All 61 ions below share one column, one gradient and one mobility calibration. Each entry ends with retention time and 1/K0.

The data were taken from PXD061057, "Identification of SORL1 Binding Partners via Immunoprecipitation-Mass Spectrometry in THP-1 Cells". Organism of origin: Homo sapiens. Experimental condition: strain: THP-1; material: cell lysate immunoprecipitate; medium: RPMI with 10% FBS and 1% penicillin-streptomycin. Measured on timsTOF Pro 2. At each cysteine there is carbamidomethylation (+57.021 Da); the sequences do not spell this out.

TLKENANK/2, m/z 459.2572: 7.9 min, 1/K0 0.796
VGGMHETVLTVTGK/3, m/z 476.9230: 30.3 min, 1/K0 0.752
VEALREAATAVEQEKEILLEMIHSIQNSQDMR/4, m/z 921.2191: 68.3 min, 1/K0 1.074
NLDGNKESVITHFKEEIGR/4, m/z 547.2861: 38.7 min, 1/K0 0.800
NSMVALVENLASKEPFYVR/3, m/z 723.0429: 65.6 min, 1/K0 0.948
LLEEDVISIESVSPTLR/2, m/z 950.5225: 62.3 min, 1/K0 1.115
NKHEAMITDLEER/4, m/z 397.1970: 24.6 min, 1/K0 0.759
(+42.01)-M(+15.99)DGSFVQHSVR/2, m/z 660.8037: 28.1 min, 1/K0 0.970
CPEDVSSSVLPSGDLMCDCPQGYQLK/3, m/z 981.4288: 56.3 min, 1/K0 1.003
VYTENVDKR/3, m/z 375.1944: 12.8 min, 1/K0 0.693
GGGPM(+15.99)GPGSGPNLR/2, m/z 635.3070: 20.7 min, 1/K0 0.917
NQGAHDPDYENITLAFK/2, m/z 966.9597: 45.4 min, 1/K0 1.116
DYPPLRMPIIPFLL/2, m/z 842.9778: 71.2 min, 1/K0 1.057
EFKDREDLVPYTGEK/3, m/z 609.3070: 31.7 min, 1/K0 0.848
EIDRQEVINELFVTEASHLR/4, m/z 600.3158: 57.8 min, 1/K0 0.877
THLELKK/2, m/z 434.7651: 3.0 min, 1/K0 0.766
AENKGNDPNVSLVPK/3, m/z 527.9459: 24.9 min, 1/K0 0.849
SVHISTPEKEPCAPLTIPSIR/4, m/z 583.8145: 45.1 min, 1/K0 0.893
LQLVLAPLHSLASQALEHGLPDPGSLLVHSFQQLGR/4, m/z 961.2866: 67.9 min, 1/K0 1.131
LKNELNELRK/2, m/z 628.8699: 18.6 min, 1/K0 0.913
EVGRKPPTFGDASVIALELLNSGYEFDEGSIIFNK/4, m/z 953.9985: 68.3 min, 1/K0 1.001
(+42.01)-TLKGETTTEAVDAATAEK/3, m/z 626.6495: 39.8 min, 1/K0 0.873
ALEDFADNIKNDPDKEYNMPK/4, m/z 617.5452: 43.3 min, 1/K0 0.883
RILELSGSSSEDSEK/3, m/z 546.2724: 24.4 min, 1/K0 0.846
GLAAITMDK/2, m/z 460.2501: 31.7 min, 1/K0 0.768
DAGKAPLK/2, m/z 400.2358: 2.8 min, 1/K0 0.729
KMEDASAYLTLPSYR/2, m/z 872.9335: 47.2 min, 1/K0 1.074
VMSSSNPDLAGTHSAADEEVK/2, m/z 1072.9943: 27.4 min, 1/K0 1.165
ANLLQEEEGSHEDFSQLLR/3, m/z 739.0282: 54.3 min, 1/K0 0.907
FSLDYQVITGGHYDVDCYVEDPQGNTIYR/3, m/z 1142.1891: 62.8 min, 1/K0 1.069
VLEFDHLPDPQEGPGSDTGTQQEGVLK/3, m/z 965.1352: 51.2 min, 1/K0 0.941
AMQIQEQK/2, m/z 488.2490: 14.7 min, 1/K0 0.800
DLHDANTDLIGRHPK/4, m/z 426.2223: 22.9 min, 1/K0 0.707
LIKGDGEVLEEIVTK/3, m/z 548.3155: 47.2 min, 1/K0 0.764
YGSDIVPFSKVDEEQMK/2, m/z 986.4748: 44.2 min, 1/K0 1.121
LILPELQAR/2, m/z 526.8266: 47.6 min, 1/K0 0.854
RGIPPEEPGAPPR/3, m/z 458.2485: 22.0 min, 1/K0 0.764
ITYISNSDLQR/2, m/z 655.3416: 32.4 min, 1/K0 0.937
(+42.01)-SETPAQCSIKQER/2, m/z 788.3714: 21.2 min, 1/K0 1.017
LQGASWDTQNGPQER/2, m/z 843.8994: 28.6 min, 1/K0 1.010
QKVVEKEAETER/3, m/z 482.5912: 8.8 min, 1/K0 0.769
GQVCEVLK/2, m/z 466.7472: 21.8 min, 1/K0 0.798
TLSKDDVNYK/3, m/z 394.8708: 16.8 min, 1/K0 0.721
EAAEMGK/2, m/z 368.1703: 0.5 min, 1/K0 0.719
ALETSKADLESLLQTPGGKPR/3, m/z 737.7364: 45.0 min, 1/K0 0.976
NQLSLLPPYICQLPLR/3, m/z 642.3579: 66.2 min, 1/K0 0.841
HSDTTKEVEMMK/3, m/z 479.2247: 16.1 min, 1/K0 0.776
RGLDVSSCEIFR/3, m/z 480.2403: 39.1 min, 1/K0 0.769
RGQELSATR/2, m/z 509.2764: 3.2 min, 1/K0 0.828
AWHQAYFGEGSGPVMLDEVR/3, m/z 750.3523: 51.2 min, 1/K0 0.846
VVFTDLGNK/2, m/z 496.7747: 33.5 min, 1/K0 0.808
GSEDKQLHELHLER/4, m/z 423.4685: 23.2 min, 1/K0 0.746
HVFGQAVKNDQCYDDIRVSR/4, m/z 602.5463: 30.1 min, 1/K0 0.860
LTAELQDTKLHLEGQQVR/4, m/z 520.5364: 35.9 min, 1/K0 0.823
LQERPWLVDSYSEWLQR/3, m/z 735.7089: 60.4 min, 1/K0 0.892
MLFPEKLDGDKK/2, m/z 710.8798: 30.3 min, 1/K0 0.987
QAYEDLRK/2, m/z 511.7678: 14.0 min, 1/K0 0.821
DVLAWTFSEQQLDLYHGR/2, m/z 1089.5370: 63.0 min, 1/K0 1.249
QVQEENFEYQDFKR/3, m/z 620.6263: 33.4 min, 1/K0 0.855
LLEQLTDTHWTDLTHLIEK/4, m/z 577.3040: 64.2 min, 1/K0 0.832
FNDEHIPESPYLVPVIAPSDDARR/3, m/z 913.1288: 52.4 min, 1/K0 1.010